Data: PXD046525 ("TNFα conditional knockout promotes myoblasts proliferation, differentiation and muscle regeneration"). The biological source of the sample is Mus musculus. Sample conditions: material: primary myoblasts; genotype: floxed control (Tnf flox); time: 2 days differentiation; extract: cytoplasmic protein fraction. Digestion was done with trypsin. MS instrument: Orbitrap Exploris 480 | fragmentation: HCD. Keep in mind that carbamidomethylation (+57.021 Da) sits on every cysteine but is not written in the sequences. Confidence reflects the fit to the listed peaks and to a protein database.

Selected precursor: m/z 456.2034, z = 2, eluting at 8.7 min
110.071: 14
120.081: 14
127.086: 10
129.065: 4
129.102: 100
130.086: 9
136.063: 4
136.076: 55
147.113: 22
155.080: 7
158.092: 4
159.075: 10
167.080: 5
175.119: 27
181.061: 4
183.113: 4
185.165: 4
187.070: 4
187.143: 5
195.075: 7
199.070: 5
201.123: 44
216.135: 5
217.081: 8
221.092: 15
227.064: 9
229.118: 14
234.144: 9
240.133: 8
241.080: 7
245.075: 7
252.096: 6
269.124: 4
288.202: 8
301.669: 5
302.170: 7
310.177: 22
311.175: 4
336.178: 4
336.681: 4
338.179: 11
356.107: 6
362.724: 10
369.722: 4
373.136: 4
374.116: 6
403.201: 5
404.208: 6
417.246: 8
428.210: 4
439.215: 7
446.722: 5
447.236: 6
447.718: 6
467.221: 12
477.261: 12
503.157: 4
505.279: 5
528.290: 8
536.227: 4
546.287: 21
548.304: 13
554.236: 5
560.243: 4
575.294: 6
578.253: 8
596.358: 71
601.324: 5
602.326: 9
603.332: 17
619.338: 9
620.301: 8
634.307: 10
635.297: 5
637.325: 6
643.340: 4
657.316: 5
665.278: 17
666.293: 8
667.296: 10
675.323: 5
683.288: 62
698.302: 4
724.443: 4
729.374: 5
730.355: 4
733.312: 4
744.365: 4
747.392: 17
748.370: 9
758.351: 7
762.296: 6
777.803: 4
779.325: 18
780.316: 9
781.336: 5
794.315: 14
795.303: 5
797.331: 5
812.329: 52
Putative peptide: VEEDEYK
Posterior probability: 0.99
Alternative assignments: nothing close
Monoisotopic mass: 910.3920 Da; Matched intensity: 39%; Bond coverage: 5 of 6; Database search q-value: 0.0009; Measured neutral mass: 910.392 Da; Order not shown by the fragments: E3-D4
Explained peaks: 147.113 = y1 | 310.177 = y2 | 439.215 = y3 | 683.288 = y5 | 812.329 = y6 | 229.118 = b2 | 129.102 = y1-H2O | 130.086 = y1-NH3 | 665.278 = y5-H2O | 794.315 = y6-H2O | 795.303 = y6-NH3 | 201.123 = a2 | 356.107 = int(EED-H2O) | 374.116 = int(EED) | 136.076 = immonium Y